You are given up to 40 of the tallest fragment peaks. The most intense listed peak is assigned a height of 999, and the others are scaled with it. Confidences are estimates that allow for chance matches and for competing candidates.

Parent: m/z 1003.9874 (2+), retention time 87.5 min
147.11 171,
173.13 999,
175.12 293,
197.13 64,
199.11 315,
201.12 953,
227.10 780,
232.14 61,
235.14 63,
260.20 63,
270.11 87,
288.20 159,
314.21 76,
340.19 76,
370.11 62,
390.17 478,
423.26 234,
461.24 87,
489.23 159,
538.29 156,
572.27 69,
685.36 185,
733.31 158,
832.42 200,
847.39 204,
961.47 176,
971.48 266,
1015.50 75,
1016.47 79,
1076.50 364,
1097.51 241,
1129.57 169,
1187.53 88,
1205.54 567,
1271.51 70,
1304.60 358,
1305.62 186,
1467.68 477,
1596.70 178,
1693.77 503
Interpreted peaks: y1 at 147.11; a2 at 173.13; int(PE-CO) at 199.11; b2 at 201.12; int(PE) at 227.10; y2 at 260.20; b3 at 314.21; int(LPE) at 340.19; int(PEY) at 390.17; y3 at 423.26; int(PEYV) at 489.23; y4 at 538.29; y5 at 685.36; int(PEYVED) at 733.31; y6 at 832.42; y13(2+) at 847.39; y7 at 961.47; y8 at 1076.50; y9-H2O at 1187.53; y9 at 1205.54; y10 at 1304.60; y11 at 1467.68; y12 at 1596.70; y13 at 1693.77
Candidate: TVLPEYVEDEFFDYLK
Confidence: 0.99
Modified residues: none; Calculated monoisotopic mass: 2005.9561 Da; Matched intensity: 80%; Backbone bonds with an ion: 14 of 15; Protein: Nicotinate phosphoribosyltransferase (DPMN_046830, A0A9D4D8H3); Location: 84-99; Species: Dreissena polymorpha; Measured neutral mass: 2005.960 Da; Residues whose order the peaks leave open: T1-V2

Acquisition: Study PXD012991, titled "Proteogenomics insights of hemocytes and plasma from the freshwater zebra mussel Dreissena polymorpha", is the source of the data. Source organism: Dreissena polymorpha. Proteolysis was carried out with trypsin. Instrument for these spectra: Q Exactive.